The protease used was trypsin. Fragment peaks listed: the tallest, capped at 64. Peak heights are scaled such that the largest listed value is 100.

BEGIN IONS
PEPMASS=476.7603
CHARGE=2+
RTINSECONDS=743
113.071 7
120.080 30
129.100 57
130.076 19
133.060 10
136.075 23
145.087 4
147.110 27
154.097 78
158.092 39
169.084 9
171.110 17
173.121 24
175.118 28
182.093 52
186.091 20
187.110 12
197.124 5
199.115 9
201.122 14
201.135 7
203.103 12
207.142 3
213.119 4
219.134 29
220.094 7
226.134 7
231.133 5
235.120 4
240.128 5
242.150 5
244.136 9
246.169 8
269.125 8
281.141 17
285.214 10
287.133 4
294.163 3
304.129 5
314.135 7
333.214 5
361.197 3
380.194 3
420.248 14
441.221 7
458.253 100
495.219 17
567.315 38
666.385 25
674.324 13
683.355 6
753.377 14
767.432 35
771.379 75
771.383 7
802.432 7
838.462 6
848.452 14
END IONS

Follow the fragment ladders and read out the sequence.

Precursor neutral mass is 951.506 Da (m/z 476.7603, charge state 2+).

y ladder, read from the C-terminal end, beginning with water plus a proton (19.018):
y1 147.110: +128.092 = K
y3 333.214: +186.104 = a gap (could be S + V, in either order)
y4 420.248: +87.034 = S
y5 567.315: +147.067 = F
y6 666.385: +99.070 = V
y7 767.432: +101.047 = T
y8 838.462: +71.030 = A
The last y ion falls 114.05 short of MH+, which corresponds to N

Result: NATVFS[186.104]K, incomplete where a mass is shown.

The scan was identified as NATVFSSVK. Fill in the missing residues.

186.104 = SV (calculated 186.100)
The peptide's calculated mass is 951.503 Da.

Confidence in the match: near certain
Peaks accounted for:
158.09  a2
567.32  y5
767.43  y7
120.08  imm F
147.11  y1
666.39  y6
420.25  y4
269.13  b3-H2O
838.46  y8
333.21  y3
287.13  b3